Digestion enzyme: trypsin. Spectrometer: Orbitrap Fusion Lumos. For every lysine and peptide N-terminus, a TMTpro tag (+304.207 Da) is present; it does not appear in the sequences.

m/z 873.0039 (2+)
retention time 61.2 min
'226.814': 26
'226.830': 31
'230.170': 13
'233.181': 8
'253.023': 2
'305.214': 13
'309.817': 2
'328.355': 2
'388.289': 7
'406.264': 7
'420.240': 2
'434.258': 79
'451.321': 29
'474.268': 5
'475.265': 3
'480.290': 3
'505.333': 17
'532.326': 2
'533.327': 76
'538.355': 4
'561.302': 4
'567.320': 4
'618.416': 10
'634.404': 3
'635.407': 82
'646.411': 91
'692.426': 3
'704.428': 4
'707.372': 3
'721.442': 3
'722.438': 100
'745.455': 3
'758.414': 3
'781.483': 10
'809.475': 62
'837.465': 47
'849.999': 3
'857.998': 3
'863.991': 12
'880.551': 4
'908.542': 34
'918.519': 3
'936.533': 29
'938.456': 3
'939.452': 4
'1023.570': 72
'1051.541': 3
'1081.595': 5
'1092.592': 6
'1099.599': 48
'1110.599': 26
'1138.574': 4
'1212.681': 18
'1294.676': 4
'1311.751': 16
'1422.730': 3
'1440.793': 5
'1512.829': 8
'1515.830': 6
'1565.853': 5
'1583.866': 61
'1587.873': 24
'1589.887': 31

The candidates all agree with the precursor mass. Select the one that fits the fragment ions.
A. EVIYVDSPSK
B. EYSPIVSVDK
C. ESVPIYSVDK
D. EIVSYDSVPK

A = EVIYVDSPSK.

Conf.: 99%
Assignments:
305.214  cleaved tag
406.264  a1
434.258  b1
451.321  y1
505.333  a2
533.327  b2
538.355  y2
618.416  a3
635.407  y3
646.411  b3
704.428  y4-18
722.438  y4
781.483  a4
809.475  b4
837.465  y5
863.991  parent-18(2+)
880.551  a5
908.542  b5
918.519  y6-18
936.533  y6
1023.570  b6
1081.595  y7-18
1092.592  b7-18
1099.599  y7
1110.599  b7
1212.681  y8
1294.676  b9
1311.751  y9